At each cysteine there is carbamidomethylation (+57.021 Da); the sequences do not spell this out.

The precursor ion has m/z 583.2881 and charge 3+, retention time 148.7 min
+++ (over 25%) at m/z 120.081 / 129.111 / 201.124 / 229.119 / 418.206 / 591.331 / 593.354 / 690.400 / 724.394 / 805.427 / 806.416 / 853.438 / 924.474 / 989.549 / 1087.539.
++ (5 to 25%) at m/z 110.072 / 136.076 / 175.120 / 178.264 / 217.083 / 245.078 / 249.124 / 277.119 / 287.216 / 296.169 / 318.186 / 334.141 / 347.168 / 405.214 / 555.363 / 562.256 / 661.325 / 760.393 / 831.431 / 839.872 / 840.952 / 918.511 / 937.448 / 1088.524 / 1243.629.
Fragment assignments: 175.120 = y1 +R, 593.354 = y5, 724.394 = y6 +M, 853.438 = y7 +E, 924.474 = y8 +A, 1087.539 = y9 +Y, 1243.629 = y11 +GV, 229.119 = b2 +DI, 562.256 = b5 +FEG, 661.325 = b6 +V, 201.124 = a2, 249.124 = FE-CO internal, 277.119 = FE internal, 334.141 = FEG internal, 110.072 = H immonium, 120.081 = F immonium, 136.076 = Y immonium
Best hit: DIFEGVYAEMPAHIR - very high, 99%
Mods: none
Chemical formula: C79H118N20O23S
Precursor mass error: +1.4 ppm
Share of listed intensity explained: 48%
Bonds covered: 9 of 14
Protein: 2-oxoisovalerate dehydrogenase subunit alpha (bkDa1, Q2K1B5)
Position in protein: 388-402
Protein's organism: Rhizobium etli
Measured neutral mass: 1746.842 Da
Stretches of unproven order: D1-I2, F3-E4, P11-I14

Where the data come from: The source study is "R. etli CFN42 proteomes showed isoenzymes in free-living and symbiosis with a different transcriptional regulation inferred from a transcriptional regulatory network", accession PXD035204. Taxonomy: Rhizobium etli CFN 42. Proteolytic enzyme: trypsin. Spectra were acquired by HCD fragmentation; the instrument was LTQ.